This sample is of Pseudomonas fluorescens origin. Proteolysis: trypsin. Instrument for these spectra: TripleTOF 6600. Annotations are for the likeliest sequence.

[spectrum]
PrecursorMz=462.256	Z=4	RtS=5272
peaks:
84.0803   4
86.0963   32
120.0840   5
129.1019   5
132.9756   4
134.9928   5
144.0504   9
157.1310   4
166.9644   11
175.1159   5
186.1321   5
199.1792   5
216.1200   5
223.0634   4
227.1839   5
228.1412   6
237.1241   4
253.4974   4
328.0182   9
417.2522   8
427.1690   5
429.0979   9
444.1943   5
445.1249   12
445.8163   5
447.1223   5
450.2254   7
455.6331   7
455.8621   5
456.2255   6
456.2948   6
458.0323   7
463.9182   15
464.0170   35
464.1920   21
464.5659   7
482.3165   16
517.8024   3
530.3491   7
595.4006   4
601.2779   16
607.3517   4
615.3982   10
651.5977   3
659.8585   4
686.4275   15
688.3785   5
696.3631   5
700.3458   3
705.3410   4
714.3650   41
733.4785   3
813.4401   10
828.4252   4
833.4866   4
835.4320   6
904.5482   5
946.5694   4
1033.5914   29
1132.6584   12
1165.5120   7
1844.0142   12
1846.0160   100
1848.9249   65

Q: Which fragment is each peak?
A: 714.3650 b6, 86.0963 L/I immonium, 1033.5914 y9, 601.2779 b5, 686.4275 y6, 1132.6584 y10, 615.3982 y5, 813.4401 b7, 417.2522 y7²⁺, 175.1159 y1, 904.5482 y8, 696.3631 b6-H2O, 833.4866 y7, 84.0803 K-NH3 immonium

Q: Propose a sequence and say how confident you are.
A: LKDDELVEAFAALQKR (prob. 0.99)

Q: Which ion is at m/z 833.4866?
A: m/z 833.4866 is assigned as y7, that is, the last 7 residues (FAALQKR), charge 1+.

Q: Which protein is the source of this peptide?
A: Peptidyl-prolyl cis-trans isomerase (CIB54_23480, A0A2N1DXA0), residues 75 to 90; number of other genes with the same peptide: 10.

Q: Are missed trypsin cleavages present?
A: The peptide has 2, after K2 and K15.

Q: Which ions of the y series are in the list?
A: y1, y5, y6, y7, y8, y9 and y10.